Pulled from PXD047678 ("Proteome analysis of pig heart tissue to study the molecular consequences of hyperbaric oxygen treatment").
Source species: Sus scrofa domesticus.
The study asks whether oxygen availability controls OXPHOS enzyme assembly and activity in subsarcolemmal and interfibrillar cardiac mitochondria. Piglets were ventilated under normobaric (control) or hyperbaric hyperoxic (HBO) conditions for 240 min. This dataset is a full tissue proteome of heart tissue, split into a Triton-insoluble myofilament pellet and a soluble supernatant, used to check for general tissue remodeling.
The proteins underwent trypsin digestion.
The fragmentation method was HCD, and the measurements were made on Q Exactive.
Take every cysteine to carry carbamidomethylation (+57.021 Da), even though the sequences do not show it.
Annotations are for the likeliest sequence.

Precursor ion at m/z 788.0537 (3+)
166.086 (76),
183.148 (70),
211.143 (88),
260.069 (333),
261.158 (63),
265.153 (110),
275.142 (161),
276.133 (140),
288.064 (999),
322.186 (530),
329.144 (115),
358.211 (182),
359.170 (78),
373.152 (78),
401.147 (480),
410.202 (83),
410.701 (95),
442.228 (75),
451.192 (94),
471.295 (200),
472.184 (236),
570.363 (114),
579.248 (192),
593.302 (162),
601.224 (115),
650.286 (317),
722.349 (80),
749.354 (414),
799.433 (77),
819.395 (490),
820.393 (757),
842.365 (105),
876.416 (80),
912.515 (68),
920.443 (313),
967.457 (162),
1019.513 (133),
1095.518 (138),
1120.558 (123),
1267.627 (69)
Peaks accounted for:
322.186 y2+
593.302 y5+
722.349 y6+
819.395 y7+
410.202 y7++
920.443 y8+
1019.513 y9+
1120.558 y10+
1267.627 y11+
451.192 b4+
579.248 b5+
650.286 b6+
749.354 b7+
820.393 b8+
410.701 b8++
967.457 b9+
1095.518 b10+
876.416 b16-H2O++
276.133 int. FQ
Interpretation: [+42.0106]-AEAHQAVAFQFTVTPEGVDFR
Certainty: 0.99
Mods: acetylation on the N-terminus
Chemical formula: C107H156N28O33
Explained intensity: 53%
Bonds covered: 14 of 20
Precursor neutral mass: 2361.139 Da
Order not shown by the fragments: A1-H4, G17-D19, F20-R21